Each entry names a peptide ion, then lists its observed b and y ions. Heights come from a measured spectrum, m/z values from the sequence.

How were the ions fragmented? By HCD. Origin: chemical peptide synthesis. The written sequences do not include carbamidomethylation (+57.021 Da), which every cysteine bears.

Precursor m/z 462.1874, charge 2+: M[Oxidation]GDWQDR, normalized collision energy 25
175.119; 96 <y1>
205.064; 39 <b2>
290.146; 62 <y2>
320.091; 47 <b3>
418.204; 100 <y3>
506.170; 10 <b4>
604.284; 82 <y4>
719.311; 47 <y5>
776.332; 72 <y6>

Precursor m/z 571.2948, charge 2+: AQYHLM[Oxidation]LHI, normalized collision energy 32
132.102; 16 <y1>
200.103; 100 <b2>
269.161; 53 <y2>
363.166; 11 <b3>
382.245; 15 <y3>
390.215; 33 <y6^2>
471.747; 14 <y7^2>
500.225; 20 <b4>
505.747; 9 <b8^2>
529.280; 16 <y4>
613.309; 18 <b5>
642.364; 37 <y5>
760.345; 27 <b6>
779.423; 35 <y6>
873.429; 35 <b7>
942.487; 31 <y7>

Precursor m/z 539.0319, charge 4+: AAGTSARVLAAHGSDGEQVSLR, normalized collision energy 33
143.081; 20 <b2>
175.119; 10 <y1>
200.103; 3 <b3>
288.203; 5 <y2>
375.235; 39 <y3>
474.303; 24 <y4>
592.786; 16 <y11^2>
602.362; 13 <y5>
615.321; 4 <b7>
618.326; 7 <y18^3>
625.834; 3 <b14^2>
652.008; 7 <y19^3>
660.336; 3 <b21^3>
663.823; 3 <y13^2>
671.015; 100 <y20^3>
683.347; 10 <b15^2>
694.694; 34 <y21^3>
711.858; 11 <b16^2>
714.389; 6 <b8>
776.379; 21 <b17^2>
788.426; 10 <y7>
827.473; 28 <b9>
840.408; 12 <b18^2>
898.510; 12 <b10>
903.453; 5 <y8>
969.548; 4 <b11>
990.485; 8 <y9>
1047.506; 25 <y10>

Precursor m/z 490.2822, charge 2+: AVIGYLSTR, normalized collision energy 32
171.113; 28 <b2>
175.119; 5 <y1>
276.167; 2 <y2>
284.197; 2 <b3>
320.177; 1 <y5^2>
341.218; 2 <b4>
363.199; 12 <y3>
405.229; 2 <y7^2>
476.283; 19 <y4>
504.282; 1 <b5>
639.346; 21 <y5>
696.367; 100 <y6>
809.452; 68 <y7>
908.520; 1 <y8>

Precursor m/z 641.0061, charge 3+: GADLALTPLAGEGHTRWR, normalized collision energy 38
129.066; 24 <b2>
175.119; 36 <y1>
244.093; 68 <b3>
357.177; 14 <b4>
361.198; 12 <y2>
406.717; 17 <y6^2>
428.214; 10 <b5>
499.749; 5 <y8^2>
535.268; 14 <y9^2>
541.298; 4 <b6>
591.810; 8 <y10^2>
640.336; 100 <y11^2>
690.860; 38 <y12^2>
739.398; 6 <b8>
747.402; 59 <y13^2>
782.921; 52 <y14^2>
812.427; 10 <y6>
839.463; 11 <y15^2>
896.976; 4 <y16^2>
998.492; 6 <y8>
1069.529; 8 <y9>
1182.613; 3 <y10>
1279.665; 6 <y11>

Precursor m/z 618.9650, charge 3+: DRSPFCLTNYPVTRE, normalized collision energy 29
148.060; 9 <y1>
272.135; 2 <b2>
301.169; 23 <y5^2>
302.148; 2 <b5^2>
304.162; 2 <y2>
359.167; 2 <b3>
382.163; 9 <b6^2>
382.701; 4 <y6^2>
405.209; 8 <y3>
438.705; 7 <b7^2>
456.220; 1 <b4>
489.229; 11 <b8^2>
504.278; 9 <y4>
546.251; 2 <b9^2>
601.330; 100 <y5>
603.289; 17 <b5>
627.782; 14 <b10^2>
763.319; 21 <b6>
876.403; 12 <b7>
878.437; 20 <y7>
977.451; 6 <b8>
979.484; 10 <y8>
1091.494; 15 <b9>
1254.557; 3 <b10>

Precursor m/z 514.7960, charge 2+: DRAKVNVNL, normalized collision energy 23
132.102; 3 <y1>
246.145; 48 <y2>
345.213; 10 <y3>
392.227; 54 <b7^2>
449.249; 67 <b8^2>
457.283; 100 <y8^2>
459.256; 5 <y4>
471.267; 10 <b4>
570.336; 28 <b5>
684.379; 28 <b6>
783.447; 78 <b7>
897.490; 5 <b8>

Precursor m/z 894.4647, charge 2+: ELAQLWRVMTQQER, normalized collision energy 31
175.119; 100 <y1>
243.134; 31 <b2>
304.162; 5 <y2>
314.171; 5 <b3>
432.220; 7 <y3>
442.230; 15 <b4>
555.314; 8 <b5>
560.279; 15 <y4>
617.311; 8 <y9^2>
661.326; 25 <y5>
792.367; 31 <y6>
829.943; 57 <y13^2>
891.435; 36 <y7>
897.494; 18 <b7>
996.562; 8 <b8>
1127.603; 12 <b9>
1613.810; 24 <b13>

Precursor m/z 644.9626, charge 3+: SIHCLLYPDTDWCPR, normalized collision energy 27
175.119; 2 <y1>
201.123; 2 <b2>
272.172; 11 <y2>
338.182; 4 <b3>
362.694; 4 <b6^2>
432.202; 14 <y3>
444.226; 2 <b7^2>
498.213; 8 <b4>
523.722; 100 <y8^2>
605.253; 14 <y9^2>
611.297; 24 <b5>
618.282; 30 <y4>
724.381; 64 <b6>
733.309; 19 <y5>
834.356; 35 <y6>
887.444; 43 <b7>
949.383; 25 <y7>
1046.436; 53 <y8>
1099.524; 2 <b9>
1209.499; 4 <y9>

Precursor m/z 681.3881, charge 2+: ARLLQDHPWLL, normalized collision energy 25
228.146; 1 <b2>
245.186; 2 <y2>
417.733; 9 <b7^2>
431.265; 1 <y3>
454.314; 2 <b4>
466.259; 7 <b8^2>
528.318; 31 <y4>
559.299; 62 <b9^2>
582.372; 2 <b5>
615.841; 100 <b10^2>
665.377; 3 <y5>
697.399; 14 <b6>
780.404; 2 <y6>
834.458; 57 <b7>
908.462; 1 <y7>
931.511; 1 <b8>
1117.590; 2 <b9>
1134.631; 1 <y9>

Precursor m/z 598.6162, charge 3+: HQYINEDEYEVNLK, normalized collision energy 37
147.113; 24 <y1>
260.197; 30 <y2>
266.125; 100 <b2>
271.640; 2 <b4^2>
374.240; 56 <y3>
383.211; 3 <y6^2>
429.188; 100 <b3>
473.308; 55 <y4>
542.272; 59 <b4>
602.351; 59 <y5>
656.315; 38 <b5>
765.414; 45 <y6>
785.358; 13 <b6>
894.457; 12 <y7>
900.385; 18 <b7>
1009.484; 9 <y8>
1029.427; 10 <b8>

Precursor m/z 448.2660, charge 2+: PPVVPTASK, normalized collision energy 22
147.113; 14 <y1>
195.113; 4 <b2>
234.145; 6 <y2>
294.181; 3 <b3>
305.182; 2 <y3>
351.213; 1 <y7^2>
393.250; 8 <b4>
399.740; 100 <y8^2>
406.230; 1 <y4>
503.282; 14 <y5>
602.351; 8 <y6>
662.387; 5 <b7>
701.419; 9 <y7>
749.419; 7 <b8>
798.472; 27 <y8>

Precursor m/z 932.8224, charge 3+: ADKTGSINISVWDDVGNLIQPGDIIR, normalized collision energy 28
175.119; 5 <y1>
187.071; 1 <b2>
288.203; 4 <y2>
315.166; 3 <b3>
335.698; 5 <y6^2>
399.727; 2 <y7^2>
401.287; 6 <y3>
416.214; 2 <b4>
456.269; 1 <y8^2>
473.235; 2 <b5>
560.267; 2 <b6>
573.336; 4 <y5>
636.833; 1 <b12^2>
670.388; 100 <y6>
673.352; 5 <b7>
694.346; 1 <b13^2>
751.860; 6 <b14^2>
787.394; 8 <b8>
798.447; 61 <y7>
801.394; 3 <b15^2>
829.905; 2 <b16^2>
855.944; 3 <y15^2>
886.926; 9 <b17^2>
900.479; 14 <b9>
911.531; 53 <y8>
943.468; 17 <b18^2>
987.511; 5 <b10>
1000.010; 2 <b19^2>
1024.615; 8 <y9>
1064.039; 2 <b20^2>
1086.579; 9 <b11>
1138.658; 5 <y10>
1162.616; 3 <y21^2>
1195.679; 20 <y11>
1272.658; 2 <b12>
1294.748; 2 <y12>
1387.685; 3 <b13>
1409.775; 2 <y13>
1502.712; 3 <b14>
1524.802; 3 <y14>
1601.781; 1 <b15>
1658.802; 1 <b16>
1710.881; 2 <y15>

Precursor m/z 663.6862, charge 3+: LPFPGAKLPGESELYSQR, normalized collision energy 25
175.119; 3 <y1>
211.144; 31 <b2>
303.178; 1 <y2>
333.682; 2 <y5^2>
356.213; 1 <b7^2>
358.213; 25 <b3>
390.210; 8 <y3>
398.203; 1 <y6^2>
412.755; 1 <b8^2>
441.719; 1 <y7^2>
455.265; 2 <b4>
461.281; 2 <b9^2>
489.792; 1 <b10^2>
553.273; 20 <y4>
583.278; 17 <y10^2>
597.830; 3 <b12^2>
639.820; 3 <y11^2>
662.351; 9 <b13^2>
666.357; 10 <y5>
703.867; 2 <y12^2>
711.419; 2 <b7>
718.893; 5 <b14^2>
739.386; 1 <y13^2>
767.897; 6 <y14^2>
795.400; 4 <y6>
800.424; 1 <b15^2>
816.423; 100 <y15^2>
824.503; 5 <b8>
882.432; 7 <y7>
889.957; 28 <y16^2>
938.484; 5 <y17^2>
1011.474; 1 <y8>
1068.496; 1 <y9>
1107.620; 1 <b11>
1165.548; 12 <y10>
1278.632; 2 <y11>